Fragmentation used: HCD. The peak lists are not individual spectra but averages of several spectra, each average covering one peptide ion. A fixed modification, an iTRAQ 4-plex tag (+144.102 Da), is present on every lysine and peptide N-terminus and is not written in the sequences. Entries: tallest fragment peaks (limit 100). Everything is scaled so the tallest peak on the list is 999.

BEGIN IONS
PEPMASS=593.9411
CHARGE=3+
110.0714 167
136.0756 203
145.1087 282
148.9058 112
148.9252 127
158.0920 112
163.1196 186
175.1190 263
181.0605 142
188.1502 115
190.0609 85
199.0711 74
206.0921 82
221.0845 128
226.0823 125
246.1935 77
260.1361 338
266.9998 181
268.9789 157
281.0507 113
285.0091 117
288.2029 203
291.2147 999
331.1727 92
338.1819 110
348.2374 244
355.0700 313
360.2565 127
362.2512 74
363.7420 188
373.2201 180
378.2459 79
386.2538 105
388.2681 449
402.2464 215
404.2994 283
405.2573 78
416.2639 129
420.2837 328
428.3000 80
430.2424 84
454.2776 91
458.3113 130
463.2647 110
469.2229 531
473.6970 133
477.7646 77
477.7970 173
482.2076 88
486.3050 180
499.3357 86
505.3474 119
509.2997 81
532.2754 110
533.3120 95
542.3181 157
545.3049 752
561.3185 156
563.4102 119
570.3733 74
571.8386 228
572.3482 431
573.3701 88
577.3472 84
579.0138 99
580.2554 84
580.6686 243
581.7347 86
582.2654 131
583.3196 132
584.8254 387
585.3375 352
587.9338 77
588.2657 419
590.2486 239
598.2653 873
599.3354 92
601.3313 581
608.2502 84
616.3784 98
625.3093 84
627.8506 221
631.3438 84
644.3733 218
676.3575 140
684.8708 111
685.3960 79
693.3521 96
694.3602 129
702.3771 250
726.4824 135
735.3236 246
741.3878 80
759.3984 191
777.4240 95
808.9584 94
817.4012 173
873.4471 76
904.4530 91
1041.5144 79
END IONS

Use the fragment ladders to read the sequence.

In neutral form, the 3+ precursor at m/z 593.9411 has a mass of 1778.801 Da.

The y ladder begins at 19.018 (water plus a proton) and is read from the C-terminus:
y1 175.1190: +156.1012 = R
y2 338.1819: +163.0629 = Y
y3 469.2229: +131.0410 = M
y4 598.2653: +129.0424 = E
y5 735.3236: +137.0583 = H
Subtracting the last y ion from MH+: 1044.49 = a stretch that the mass alone does not identify

Starting from a proton (1.007), the b series reads from the N-terminus:
b1 260.1361: +259.1288 = D with the terminal +144.10
b2 373.2201: +113.0840 = L/I
b3 486.3050: +113.0849 = L/I
b4 601.3313: +115.0263 = D
b5 702.3771: +101.0458 = T
b6 817.4012: +115.0241 = D

Across the two ladders, b 817.4012 to the complement of y 735.3236: 228.09 = a gap (could be D + L/I, or E + V, or M + P, or N + N, in either order)

The steps fix DLLDTD[gap 228.09]HEMYR, where a mass stands for residues that they leave open. Each L may be isoleucine.

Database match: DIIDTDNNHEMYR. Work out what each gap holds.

228.09: NN, 228.086 by calculation
The whole peptide comes to 1778.802 Da, against 1778.801 measured.

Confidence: very high
Peak assignments: y4 = 598.2653 | b4 = 601.3313 | y3 = 469.2229 | precursor-NH3+++ = 588.2657 | b1 = 260.1361 | tag ion = 145.1087 | y1 = 175.1190 | b5 = 702.3771 | y5 = 735.3236 | y9++ = 590.2486 | immonium Y = 136.0756 | b2 = 373.2201 | b3 = 486.3050 | b6 = 817.4012 | immonium H = 110.0714 | y7-NH3++ = 473.6970 | b4-H2O = 583.3196 | a3 = 458.3113 | y1-NH3 = 158.0920 | y2 = 338.1819 | y7++ = 482.2076 | y9-NH3++ = 581.7347 | y4-H2O = 580.2554 | precursor-H2O+++ = 587.9338